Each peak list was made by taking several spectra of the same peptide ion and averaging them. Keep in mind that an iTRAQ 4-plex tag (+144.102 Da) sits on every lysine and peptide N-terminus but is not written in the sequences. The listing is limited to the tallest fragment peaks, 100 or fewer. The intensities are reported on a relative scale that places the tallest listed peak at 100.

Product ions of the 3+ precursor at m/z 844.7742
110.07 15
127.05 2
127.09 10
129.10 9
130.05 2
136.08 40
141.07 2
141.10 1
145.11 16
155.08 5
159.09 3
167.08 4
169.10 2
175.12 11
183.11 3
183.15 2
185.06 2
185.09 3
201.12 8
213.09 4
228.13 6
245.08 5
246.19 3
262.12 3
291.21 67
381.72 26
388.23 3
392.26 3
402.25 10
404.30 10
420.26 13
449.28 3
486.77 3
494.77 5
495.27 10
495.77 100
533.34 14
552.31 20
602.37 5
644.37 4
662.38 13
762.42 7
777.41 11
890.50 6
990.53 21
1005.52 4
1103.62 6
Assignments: 136.08 [imm. Y], 145.11 [intact tag], 245.08 [internal ED], 262.12 [internal FN], 291.21 [y1+], 381.72 [b4++], 402.25 [y2-H2O+], 420.26 [y2+], 486.77 [b6-H2O++], 495.77 [b6++], 533.34 [y3+], 552.31 [b7++], 644.37 [y4-H2O+], 662.38 [y4+], 762.42 [b4+], 777.41 [y5+], 890.50 [y6+], 990.53 [b6+], 1005.52 [y7+], 1103.62 [b7+]
Peptide: TKEDLDIYFNDLDELEK
Assignment confidence: very high, 99%
Next best: none
Elemental formula: C105[13C]9H178N23[15N]3O38 | Calculated mass: 2531.3008 Da | Bonds covered: 10 of 16

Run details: This one is from Plasmodium falciparum. Method used for fragmentation: HCD.